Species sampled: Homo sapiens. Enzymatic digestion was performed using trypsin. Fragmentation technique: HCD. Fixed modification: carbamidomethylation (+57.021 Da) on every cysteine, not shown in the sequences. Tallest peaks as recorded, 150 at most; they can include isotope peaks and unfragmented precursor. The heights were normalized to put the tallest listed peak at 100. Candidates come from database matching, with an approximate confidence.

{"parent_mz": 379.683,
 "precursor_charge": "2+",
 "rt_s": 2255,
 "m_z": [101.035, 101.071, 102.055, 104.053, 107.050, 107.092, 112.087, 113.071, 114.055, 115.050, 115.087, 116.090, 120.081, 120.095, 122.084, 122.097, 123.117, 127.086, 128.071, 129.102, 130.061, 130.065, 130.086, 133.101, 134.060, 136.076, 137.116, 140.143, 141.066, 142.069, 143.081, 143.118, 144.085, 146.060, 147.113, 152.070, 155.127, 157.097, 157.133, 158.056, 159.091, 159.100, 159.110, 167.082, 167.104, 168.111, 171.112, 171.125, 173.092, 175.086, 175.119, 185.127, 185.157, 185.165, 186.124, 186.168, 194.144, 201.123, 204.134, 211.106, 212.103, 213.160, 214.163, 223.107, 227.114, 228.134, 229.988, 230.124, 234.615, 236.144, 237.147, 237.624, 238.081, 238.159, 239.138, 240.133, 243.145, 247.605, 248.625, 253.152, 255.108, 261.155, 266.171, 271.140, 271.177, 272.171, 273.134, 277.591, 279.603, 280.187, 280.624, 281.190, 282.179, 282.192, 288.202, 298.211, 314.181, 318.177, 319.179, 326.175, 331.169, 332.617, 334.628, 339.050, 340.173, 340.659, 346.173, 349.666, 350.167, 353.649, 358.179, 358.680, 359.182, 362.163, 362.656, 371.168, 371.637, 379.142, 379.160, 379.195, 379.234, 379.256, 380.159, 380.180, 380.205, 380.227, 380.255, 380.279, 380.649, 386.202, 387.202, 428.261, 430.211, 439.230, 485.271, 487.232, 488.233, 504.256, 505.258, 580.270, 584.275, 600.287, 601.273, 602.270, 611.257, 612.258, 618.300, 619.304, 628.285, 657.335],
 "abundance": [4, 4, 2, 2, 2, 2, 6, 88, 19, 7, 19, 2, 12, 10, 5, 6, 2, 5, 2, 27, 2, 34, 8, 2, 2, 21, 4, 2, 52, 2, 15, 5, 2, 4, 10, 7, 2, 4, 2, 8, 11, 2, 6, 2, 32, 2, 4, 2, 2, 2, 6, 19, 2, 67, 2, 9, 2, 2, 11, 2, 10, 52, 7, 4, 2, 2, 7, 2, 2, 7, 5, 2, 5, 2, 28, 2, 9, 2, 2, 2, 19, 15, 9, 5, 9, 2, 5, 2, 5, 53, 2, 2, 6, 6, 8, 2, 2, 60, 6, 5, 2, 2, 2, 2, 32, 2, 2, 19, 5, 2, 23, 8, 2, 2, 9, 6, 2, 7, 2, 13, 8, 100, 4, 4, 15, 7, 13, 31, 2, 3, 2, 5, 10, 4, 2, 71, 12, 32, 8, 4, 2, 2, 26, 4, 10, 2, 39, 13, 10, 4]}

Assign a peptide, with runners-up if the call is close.
(+43.01)-PNWGGGK
Match probability: 99%

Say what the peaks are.
y1 at 147.113, y2 at 204.134, y3 at 261.155, y4 at 318.177, y5 at 504.256, y6 at 618.300, b1 at 141.066, b2 at 255.108, y1-H2O at 129.102, y1-NH3 at 130.086, y2-H2O at 186.124, y3-H2O at 243.145, y5-NH3 at 487.232, y6-NH3 at 601.273, b2-NH3 at 238.081, a1 at 113.071, a2 at 227.114, prec-NH3^2+ at 371.168, immonium W at 159.091, b1 isotope at 142.069, y4 isotope at 319.179, y5-NH3 isotope at 488.233, y5 isotope at 505.258, y6 isotope at 619.304

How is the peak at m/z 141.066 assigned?
The ion b1 accounts for m/z 141.066: the first residue (P), charge 1+.

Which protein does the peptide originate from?
Cysteine and glycine-rich protein 1 (CSRP1, P21291), residues 2 to 8.